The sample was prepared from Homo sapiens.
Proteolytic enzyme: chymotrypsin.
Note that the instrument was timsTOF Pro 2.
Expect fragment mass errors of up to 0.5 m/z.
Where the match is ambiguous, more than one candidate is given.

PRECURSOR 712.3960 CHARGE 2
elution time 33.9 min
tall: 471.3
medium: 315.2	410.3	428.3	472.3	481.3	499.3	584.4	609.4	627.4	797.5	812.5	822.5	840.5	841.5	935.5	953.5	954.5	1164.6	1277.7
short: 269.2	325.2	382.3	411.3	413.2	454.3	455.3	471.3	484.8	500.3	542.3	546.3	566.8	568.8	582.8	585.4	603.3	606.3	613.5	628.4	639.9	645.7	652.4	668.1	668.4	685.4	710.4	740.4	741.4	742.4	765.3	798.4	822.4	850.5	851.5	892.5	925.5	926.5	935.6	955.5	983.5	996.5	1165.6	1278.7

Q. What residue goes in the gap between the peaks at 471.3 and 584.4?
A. The gap is 113.1, which matches leucine or isoleucine (L/I), residue mass 113.1.

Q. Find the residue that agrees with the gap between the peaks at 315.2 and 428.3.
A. With a residue mass of 113.1, leucine or isoleucine (L/I) matches the gap of 113.1.

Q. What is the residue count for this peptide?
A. 15 residues in total.

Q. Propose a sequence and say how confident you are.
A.
1) GGVTIAQGGVLPNIQ 99%

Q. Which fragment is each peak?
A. 315.2 b4, 410.3 b5-H2O, 428.3 b5, 454.3 y4-NH3, 471.3 y4, 481.3 b6-H2O, 499.3 b6, 584.4 y5, 585.4 y5 iso1, 609.4 b7-H2O, 627.4 b7, 628.4 b7 iso1, 740.4 y7, 741.4 b9, 797.5 y8, 798.4 y8 iso1, 812.5 a10, 822.5 b10-H2O, 840.5 b10, 841.5 b10 iso1, 935.5 b11-H2O, 953.5 b11, 996.5 y10, 1164.6 b13, 1165.6 b13 iso1, 1277.7 b14, 1278.7 b14 iso1

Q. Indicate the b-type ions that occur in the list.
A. b4, b5, b6, b7, b9, b10, b11, b13 and b14.

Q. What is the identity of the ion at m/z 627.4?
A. Assignment for m/z 627.4: b7, i.e. the first 7 residues (GGVTIAQ), charge 1+.